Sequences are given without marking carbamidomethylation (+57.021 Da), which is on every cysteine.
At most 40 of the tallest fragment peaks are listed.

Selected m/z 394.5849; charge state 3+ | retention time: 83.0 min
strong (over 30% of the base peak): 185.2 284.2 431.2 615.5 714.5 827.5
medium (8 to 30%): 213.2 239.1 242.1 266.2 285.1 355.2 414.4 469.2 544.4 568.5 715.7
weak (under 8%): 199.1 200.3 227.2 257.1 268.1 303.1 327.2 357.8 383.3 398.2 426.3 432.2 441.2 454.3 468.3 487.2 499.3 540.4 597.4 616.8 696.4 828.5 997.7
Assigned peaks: 284.2 -> y2 +HK | 431.2 -> y3 +F | 544.4 -> y4 +I | 615.5 -> y5 +A | 714.5 -> y6 +V | 357.8 -> y6^2+ | 239.1 -> y6^3+ | 827.5 -> y7 +L | 414.4 -> y7^2+ | 997.7 -> y9 +GL | 499.3 -> y9^2+ | 185.2 -> b2 +AI | 242.1 -> b3 +G | 355.2 -> b4 +L | 468.3 -> b5 +L | 266.2 -> y2-H2O | 327.2 -> a4 | 432.2 -> y3 13C | 715.7 -> y6 13C | 828.5 -> y7 13C
Peptide call: AIGLLVAIFHK (prob. 0.99)
Theoretical neutral mass: 1180.7332 Da; Mass error: -0.3 ppm; Explained intensity: 78%; Protein match: Protein S100-A6 (S100a6, P14069); Protein positions: 8-18; Protein's organism: Mus musculus; Specificity: one end was not made by the enzyme

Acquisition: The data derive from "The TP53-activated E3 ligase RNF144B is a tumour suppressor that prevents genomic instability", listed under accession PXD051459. Species sampled: Mus musculus. Sample conditions: material: oncogene-expressing (E1A, HRas G12V) mouse embryonic fibroblasts; genotype: control shRNA (Renilla); medium: DMEM with 10% FBS. Proteolysis was carried out with trypsin. These are HCD spectra acquired on Orbitrap Eclipse. Fragment masses are of low resolution, good to about 0.5 m/z.